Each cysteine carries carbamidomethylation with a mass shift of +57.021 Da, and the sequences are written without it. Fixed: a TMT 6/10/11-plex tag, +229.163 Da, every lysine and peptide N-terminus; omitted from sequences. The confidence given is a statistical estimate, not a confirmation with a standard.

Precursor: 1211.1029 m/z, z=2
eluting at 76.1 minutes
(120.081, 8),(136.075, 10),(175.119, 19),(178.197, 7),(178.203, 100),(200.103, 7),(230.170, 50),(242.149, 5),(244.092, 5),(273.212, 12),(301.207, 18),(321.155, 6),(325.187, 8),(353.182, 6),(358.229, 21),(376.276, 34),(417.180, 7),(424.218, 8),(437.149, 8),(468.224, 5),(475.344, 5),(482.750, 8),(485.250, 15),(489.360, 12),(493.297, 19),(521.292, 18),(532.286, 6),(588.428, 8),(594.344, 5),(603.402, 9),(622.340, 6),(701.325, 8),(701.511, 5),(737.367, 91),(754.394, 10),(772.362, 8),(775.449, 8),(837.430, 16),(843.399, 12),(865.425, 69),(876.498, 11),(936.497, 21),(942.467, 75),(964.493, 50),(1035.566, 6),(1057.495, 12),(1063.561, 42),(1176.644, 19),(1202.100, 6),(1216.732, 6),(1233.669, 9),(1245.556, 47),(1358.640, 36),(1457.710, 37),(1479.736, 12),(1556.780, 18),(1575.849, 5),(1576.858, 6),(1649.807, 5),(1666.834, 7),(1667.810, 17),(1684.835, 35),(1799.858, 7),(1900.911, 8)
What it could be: {"AGYTDQVVIGMDVAASEFYR": "99%"}
PTMs: only the fixed ones
Calculated mass: 2420.1885 Da
Error: +1.1 ppm
Bond coverage: 17 of 19
Taxon: Mus musculus
Precursor neutral mass: 2420.191 Da
Identified fragments:
- imm F, 120.081
- imm Y, 136.075
- y1, 175.119
- whole tag, 230.170
- int VAA, 242.149
- int DQ, 244.092
- a1, 273.212
- b1, 301.207
- y2-NH3, 321.155
- b2, 358.229
- int IGMD, 417.180
- y3-NH3, 468.224
- y3, 485.250
- a3, 493.297
- b3, 521.292
- a4, 594.344
- b4, 622.340
- y5, 701.325
- b5, 737.367
- y6, 772.362
- a6, 837.430
- y7, 843.399
- b6, 865.425
- a7, 936.497
- y8, 942.467
- b7, 964.493
- a8, 1035.566
- y9, 1057.495
- b8, 1063.561
- b9, 1176.644
- p-H2O²⁺, 1202.100
- b10, 1233.669
- y11, 1245.556
- y12, 1358.640
- y13, 1457.710
- b12, 1479.736
- y14, 1556.780
- y15-H2O, 1666.834
- y15-NH3, 1667.810
- y15, 1684.835
- y16, 1799.858
- y17, 1900.911

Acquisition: Species sampled: Mus musculus. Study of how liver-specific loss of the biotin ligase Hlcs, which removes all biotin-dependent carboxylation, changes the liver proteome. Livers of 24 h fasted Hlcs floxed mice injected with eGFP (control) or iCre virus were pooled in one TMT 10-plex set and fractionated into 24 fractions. Recorded for this sample: run type: fraction series; material: liver; genotype: Hlcs floxed; time: 24 h fasted; tmt mix: eGFP-injected control and iCre-injected Hlcs liver knockout; fraction: 13. Enzymatic digestion was performed using trypsin. Instrument: Orbitrap Fusion Lumos, HCD.